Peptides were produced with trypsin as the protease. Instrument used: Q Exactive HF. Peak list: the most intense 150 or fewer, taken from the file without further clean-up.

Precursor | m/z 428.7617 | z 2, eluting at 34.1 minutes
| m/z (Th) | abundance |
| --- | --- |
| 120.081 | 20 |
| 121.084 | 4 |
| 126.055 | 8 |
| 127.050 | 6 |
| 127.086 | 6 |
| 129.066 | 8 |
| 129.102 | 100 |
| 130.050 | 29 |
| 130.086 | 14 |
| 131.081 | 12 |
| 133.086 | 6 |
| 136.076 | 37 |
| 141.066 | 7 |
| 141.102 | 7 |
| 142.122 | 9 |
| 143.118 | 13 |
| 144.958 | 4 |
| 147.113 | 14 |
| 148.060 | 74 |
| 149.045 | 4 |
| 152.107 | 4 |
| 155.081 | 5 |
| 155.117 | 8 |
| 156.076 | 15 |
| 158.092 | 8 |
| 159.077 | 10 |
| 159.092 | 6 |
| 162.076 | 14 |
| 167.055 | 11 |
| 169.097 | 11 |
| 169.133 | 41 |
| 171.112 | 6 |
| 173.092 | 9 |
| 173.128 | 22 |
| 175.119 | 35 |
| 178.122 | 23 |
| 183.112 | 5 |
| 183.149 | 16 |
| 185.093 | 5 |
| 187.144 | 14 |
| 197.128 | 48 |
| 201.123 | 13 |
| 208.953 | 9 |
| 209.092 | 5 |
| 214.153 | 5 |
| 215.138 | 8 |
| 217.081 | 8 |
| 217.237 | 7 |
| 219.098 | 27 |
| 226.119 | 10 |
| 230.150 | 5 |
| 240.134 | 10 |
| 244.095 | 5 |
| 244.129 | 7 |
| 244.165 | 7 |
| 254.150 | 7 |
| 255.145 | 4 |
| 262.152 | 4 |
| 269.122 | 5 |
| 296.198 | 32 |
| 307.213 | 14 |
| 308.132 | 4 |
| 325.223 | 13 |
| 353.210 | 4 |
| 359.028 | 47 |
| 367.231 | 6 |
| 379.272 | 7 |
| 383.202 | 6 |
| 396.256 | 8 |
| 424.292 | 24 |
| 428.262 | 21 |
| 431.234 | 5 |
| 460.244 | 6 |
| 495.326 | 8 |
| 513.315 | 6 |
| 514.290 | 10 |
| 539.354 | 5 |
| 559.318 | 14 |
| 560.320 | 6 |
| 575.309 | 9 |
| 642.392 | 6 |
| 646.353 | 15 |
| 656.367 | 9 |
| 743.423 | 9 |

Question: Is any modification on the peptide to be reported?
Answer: No.

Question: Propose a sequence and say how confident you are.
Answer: LTKPVVAE 99%

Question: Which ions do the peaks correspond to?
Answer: 130.050 y1-H2O; 148.060 y1; 187.144 a2; 197.128 b2-H2O; 215.138 b2; 219.098 y2; 296.198 internal-PVV; 325.223 b3-H2O; 367.231 internal-PVVA; 424.292 internal-KPVV; 514.290 y5; 539.354 b5; 642.392 y6; 743.423 y7